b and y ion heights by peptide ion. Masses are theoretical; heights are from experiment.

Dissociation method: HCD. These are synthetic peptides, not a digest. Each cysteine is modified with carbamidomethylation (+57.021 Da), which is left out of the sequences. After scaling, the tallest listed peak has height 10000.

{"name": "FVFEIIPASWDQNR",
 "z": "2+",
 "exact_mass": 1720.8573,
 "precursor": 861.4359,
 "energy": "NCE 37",
 "mass_to_charge": [175.119, 247.144, 289.162, 394.213, 417.220, 487.228, 523.255, 532.247, 636.339, 718.327, 805.359, 876.396, 973.449, 1086.533, 1199.617, 1328.659, 1475.728],
 "RelativeIntensity": [900, 4600, 300, 1801, 3899, 200, 2400, 500, 300, 300, 600, 500, 10000, 2100, 900, 400, 400],
 "assignment": ["y(1)", "b(2)", "y(2)", "b(3)", "y(3)", "y(8)^2+", "b(4)", "y(4)", "b(5)", "y(5)", "y(6)", "y(7)", "y(8)", "y(9)", "y(10)", "y(11)", "y(12)"]}

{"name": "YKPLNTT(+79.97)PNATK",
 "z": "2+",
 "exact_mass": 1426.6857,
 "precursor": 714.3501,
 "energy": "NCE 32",
 "mass_to_charge": [147.113, 248.160, 292.166, 319.198, 433.241, 530.293, 568.771, 632.818, 812.355, 926.398, 1136.535],
 "RelativeIntensity": [1200, 1200, 5498, 700, 300, 7900, 9800, 1300, 1100, 2800, 10000],
 "assignment": ["y(1)", "y(2)", "b(2)", "y(3)", "y(4)", "y(5)", "y(10)^2+", "y(11)^2+", "y(7)", "y(8)", "y(10)"]}

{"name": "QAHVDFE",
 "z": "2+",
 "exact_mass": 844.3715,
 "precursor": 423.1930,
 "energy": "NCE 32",
 "mass_to_charge": [148.060, 276.132, 295.129, 337.162, 436.230, 551.257, 698.326],
 "RelativeIntensity": [10000, 580, 1740, 3479, 724, 3479, 870],
 "assignment": ["y(1)", "b(5)^2+", "y(2)", "b(3)", "b(4)", "b(5)", "b(6)"]}

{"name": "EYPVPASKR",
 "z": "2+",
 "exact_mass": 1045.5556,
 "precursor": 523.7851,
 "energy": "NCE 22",
 "mass_to_charge": [279.672, 293.113, 377.732, 390.166, 459.264, 489.234, 558.336, 657.404, 754.457],
 "RelativeIntensity": [600, 1500, 10000, 400, 900, 400, 3999, 300, 3301],
 "assignment": ["y(5)^2+", "b(2)", "y(7)^2+", "b(3)", "y(8)^2+", "b(4)", "y(5)", "y(6)", "y(7)"]}

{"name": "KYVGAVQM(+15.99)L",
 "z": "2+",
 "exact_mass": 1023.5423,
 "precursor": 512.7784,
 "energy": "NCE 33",
 "mass_to_charge": [132.102, 279.137, 292.166, 309.684, 373.713, 391.234, 407.196, 447.231, 448.255, 506.264, 519.293, 618.361, 634.323, 733.391, 746.420, 893.455],
 "RelativeIntensity": [3601, 8101, 1700, 1300, 1899, 3101, 1801, 1500, 600, 500, 8701, 10000, 500, 300, 8901, 1899],
 "assignment": ["y(1)", "y(2)", "b(2)", "b(6)^2+", "b(7)^2+", "b(3)", "y(3)", "b(8)^2+", "b(4)", "y(4)", "b(5)", "b(6)", "y(6)", "y(7)", "b(7)", "b(8)"]}